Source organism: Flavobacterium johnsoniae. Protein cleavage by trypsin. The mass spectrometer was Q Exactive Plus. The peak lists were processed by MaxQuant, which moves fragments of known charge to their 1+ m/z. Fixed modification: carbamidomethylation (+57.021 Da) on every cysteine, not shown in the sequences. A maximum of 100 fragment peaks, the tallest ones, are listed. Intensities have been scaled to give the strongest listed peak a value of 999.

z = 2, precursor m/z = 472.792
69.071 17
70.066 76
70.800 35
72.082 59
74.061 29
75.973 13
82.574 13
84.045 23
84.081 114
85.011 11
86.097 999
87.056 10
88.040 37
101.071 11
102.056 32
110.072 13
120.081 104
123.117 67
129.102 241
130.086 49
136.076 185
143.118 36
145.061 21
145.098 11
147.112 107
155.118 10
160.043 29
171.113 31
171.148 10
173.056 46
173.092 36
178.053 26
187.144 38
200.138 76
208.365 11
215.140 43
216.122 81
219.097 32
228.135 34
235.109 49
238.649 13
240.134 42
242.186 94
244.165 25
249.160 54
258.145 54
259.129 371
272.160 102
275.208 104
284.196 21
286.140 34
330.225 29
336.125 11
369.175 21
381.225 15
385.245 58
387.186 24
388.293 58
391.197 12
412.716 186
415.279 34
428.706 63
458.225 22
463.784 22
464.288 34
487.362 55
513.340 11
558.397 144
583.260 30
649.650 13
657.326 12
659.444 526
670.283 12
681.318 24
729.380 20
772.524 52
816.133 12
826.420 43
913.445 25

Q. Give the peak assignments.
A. 72.082 -> imm(V) | 74.061 -> imm(T) | 84.081 -> imm(K-NH3) | 86.097 -> imm(L/I) | 88.040 -> a1 | 129.102 -> y1-H2O | 130.086 -> y1-NH3 | 143.118 -> internal GI-CO | 145.061 -> a2 | 145.098 -> internal TA-CO | 147.112 -> y1 | 171.113 -> internal GI | 173.056 -> b2 | 173.092 -> internal TA | 187.144 -> internal IT-CO | 215.140 -> internal IT | 242.186 -> internal LK | 258.145 -> a3 | 272.160 -> internal GIT | 275.208 -> y2 | 284.196 -> internal AVL | 286.140 -> b3 | 330.225 -> y6^2+ | 369.175 -> b4-H2O | 385.245 -> internal ITAV | 387.186 -> b4 | 388.293 -> y3 | 415.279 -> y8^2+ | 458.225 -> b5 | 463.784 -> precursor-H2O^2+ | 487.362 -> y4 | 558.397 -> y5 | 659.444 -> y6 | 772.524 -> y7

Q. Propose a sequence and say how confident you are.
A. N(deam)GITAVLKK
Est. probability: 99%
Other candidates: none found